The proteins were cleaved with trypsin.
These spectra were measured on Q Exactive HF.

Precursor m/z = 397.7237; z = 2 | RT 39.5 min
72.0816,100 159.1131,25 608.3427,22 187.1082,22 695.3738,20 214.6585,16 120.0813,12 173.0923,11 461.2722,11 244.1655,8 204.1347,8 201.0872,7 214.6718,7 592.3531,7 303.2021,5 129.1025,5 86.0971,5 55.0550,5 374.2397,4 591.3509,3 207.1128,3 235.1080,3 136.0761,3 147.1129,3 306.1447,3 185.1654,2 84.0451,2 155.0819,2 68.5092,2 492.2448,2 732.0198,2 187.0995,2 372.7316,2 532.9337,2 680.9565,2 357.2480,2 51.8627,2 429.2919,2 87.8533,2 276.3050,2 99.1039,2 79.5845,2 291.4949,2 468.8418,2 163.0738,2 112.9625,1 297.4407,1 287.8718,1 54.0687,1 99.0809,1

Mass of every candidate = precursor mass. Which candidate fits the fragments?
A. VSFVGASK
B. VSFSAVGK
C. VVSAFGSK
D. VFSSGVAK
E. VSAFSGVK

B
The b and y ions that match come to 5 for A, 9 for B, 2 for C, 4 for D and 6 for E.

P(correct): 0.99
Fragment assignments: y1 at 147.1129, y2 at 204.1347, y3 at 303.2021, y4 at 374.2397, y5 at 461.2722, y6 at 608.3427, y7 at 695.3738, b2 at 187.1082, b5 at 492.2448, y1-H2O at 129.1025, a2 at 159.1131, int(SF-CO) at 207.1128, int(SF) at 235.1080, int(FSA) at 306.1447, imm V at 72.0816, imm F at 120.0813